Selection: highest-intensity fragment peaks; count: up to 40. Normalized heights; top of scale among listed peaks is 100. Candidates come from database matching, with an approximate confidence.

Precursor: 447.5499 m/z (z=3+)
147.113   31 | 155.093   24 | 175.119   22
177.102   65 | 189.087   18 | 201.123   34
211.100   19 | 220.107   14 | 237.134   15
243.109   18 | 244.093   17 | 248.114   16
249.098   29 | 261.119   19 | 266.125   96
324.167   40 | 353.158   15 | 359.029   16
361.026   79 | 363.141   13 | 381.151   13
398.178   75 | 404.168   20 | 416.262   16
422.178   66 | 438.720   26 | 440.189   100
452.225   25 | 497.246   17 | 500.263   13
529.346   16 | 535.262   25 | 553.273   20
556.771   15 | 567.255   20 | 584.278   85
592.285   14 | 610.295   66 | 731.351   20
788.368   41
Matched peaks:
int(SI)	201.123
int(VH)	237.134
y2-18	243.109
y2-17	244.093
b2-18	248.114
b2-17	249.098
y2	261.119
b2	266.125
int(SVH)	324.167
b3	353.158
y3-17	381.151
y3	398.178
b4-18	422.178
b4	440.189
int(SVHQ)	452.225
y4	497.246
b5-18	535.262
b5	553.273
y5-17	567.255
y5	584.278
b6-18	592.285
b6	610.295
y6	731.351
y7	788.368
Candidate: HQSSIGFSVHQN, probability 0.99
Mods: none
Chemical formula: C57H85N19O19
Calculated monoisotopic mass: 1339.6269 Da
Precursor error: +0.7 ppm
Bond coverage: 9 of 11
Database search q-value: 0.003
Protein: Serine-protein kinase ATM (ATM, Q13315)
Position in protein: 674-685
Protein's organism: Homo sapiens
Precursor neutral mass: 1339.628 Da
Residues the ladder does not order: H1-Q2, Q11-N12

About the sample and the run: Species: Homo sapiens. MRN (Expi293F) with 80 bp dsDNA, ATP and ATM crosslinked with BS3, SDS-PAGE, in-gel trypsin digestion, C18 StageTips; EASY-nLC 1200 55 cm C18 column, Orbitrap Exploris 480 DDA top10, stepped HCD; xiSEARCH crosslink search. Experimental condition: material: purified recombinant MRN complex with ATM and DNA; strain: Expi293F (expression host); treatment: BS3 crosslinking with 80 bp dsDNA, ATP and ATM; extract: in-gel trypsin digest. The proteins had been digested by trypsin. MS/MS acquired on Orbitrap Exploris 480. Fragment peaks have been charge-reduced to 1+ wherever their charge could be determined.